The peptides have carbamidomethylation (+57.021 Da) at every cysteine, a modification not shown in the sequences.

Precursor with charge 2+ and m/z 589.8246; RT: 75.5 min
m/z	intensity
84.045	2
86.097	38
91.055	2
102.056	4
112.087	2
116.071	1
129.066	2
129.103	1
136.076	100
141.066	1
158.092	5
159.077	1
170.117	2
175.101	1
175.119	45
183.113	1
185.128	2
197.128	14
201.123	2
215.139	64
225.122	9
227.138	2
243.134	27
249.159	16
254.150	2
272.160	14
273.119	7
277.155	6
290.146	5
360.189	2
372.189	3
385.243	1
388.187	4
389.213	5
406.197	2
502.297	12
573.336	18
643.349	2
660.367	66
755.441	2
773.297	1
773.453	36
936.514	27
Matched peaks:
- y1, 175.119
- y2, 290.146
- y3, 389.213
- y4, 502.297
- y5, 573.336
- y6, 660.367
- y7, 773.453
- y8, 936.514
- b2, 243.134
- b3, 406.197
- y1-NH3, 158.092
- y2-NH3, 273.119
- y3-NH3, 372.189
- y7-H2O, 755.441
- b2-H2O, 225.122
- b3-H2O, 388.187
- a1, 102.056
- a2, 215.139
- internal-SA-H2O, 141.066
- internal-SA, 159.077
- internal-LS-H2O, 183.113
- internal-AL, 185.128
- internal-LS, 201.123
- internal-LY-CO, 249.159
- internal-LSA-H2O, 254.150
- internal-LSA, 272.160
- internal-LY, 277.155
- internal-LSAL, 385.243
- imm(E-H2O), 84.045
- imm(L/I), 86.097
- imm(R-NH3), 112.087
- imm(Y), 136.076
Leading candidate: ELYLSALVDR (confident, 99%)
Chemical formula: C53H87N13O17
Mass error: +0.3 ppm
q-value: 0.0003
Neutral mass: 1177.635 Da
Order not shown by the fragments: E1-L2

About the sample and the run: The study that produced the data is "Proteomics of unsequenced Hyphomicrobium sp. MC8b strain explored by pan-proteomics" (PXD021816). Derived from Hyphomicrobium sp. MC8b. Conditions of this sample: strain: MC8b; material: cells; medium: mineral minimal medium; time: exponential phase; genome: PRJEB40967. Proteins were cut into peptides with trypsin. Run on Q Exactive HF.